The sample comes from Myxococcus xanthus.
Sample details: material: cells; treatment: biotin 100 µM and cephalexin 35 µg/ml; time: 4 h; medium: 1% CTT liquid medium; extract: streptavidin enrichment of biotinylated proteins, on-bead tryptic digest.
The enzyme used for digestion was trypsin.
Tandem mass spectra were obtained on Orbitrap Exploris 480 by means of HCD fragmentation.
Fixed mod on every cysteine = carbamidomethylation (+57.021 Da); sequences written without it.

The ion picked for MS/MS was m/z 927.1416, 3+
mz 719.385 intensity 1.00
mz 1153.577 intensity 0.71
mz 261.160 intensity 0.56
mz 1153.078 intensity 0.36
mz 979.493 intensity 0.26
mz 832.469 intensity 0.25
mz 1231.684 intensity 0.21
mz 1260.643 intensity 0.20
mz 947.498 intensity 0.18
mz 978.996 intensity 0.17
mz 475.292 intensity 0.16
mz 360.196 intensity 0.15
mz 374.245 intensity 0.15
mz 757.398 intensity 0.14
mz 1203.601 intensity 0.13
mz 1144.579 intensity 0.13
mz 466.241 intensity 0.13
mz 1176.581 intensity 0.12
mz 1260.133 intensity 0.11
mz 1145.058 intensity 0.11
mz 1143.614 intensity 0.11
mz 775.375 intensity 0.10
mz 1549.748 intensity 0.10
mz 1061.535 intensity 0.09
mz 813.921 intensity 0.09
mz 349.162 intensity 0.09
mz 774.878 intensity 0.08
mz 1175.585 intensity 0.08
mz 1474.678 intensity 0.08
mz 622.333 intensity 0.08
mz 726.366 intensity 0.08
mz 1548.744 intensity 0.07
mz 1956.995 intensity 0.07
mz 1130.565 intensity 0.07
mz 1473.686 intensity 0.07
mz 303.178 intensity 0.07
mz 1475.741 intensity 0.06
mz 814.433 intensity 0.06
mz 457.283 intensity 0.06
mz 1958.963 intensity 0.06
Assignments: 303.18 y3, 466.24 y4, 622.33 y6, 719.39 y7, 360.20 y7(2+), 832.47 y8, 947.50 y9, 1061.54 y10, 1175.59 y11, 1548.74 y14, 774.88 y14(2+), 1957.00 y18, 979.00 y18(2+), 1153.08 y22(2+), 1203.60 y23(2+), 1260.13 y24(2+), 261.16 b2, 374.25 b3, 475.29 b4, 1231.68 b12, 457.28 b4-H2O, 349.16 internal PGGH, 775.38 y14(2+) M+1, 979.49 y18(2+) M+1, 1153.58 y22(2+) M+1, 1176.58 y11 M+1, 1260.64 y24(2+) M+1, 1549.75 y14 M+1
Putative IDs:
  FLLTPGGHPPTLPFENNDLPGVYAGR (confidence 0.99)
Mods: none; Elemental formula: C129H191N33O36; Theoretical neutral mass: 2778.4129 Da; Matched intensity: 85%; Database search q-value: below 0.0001; Precursor neutral mass: 2778.403 Da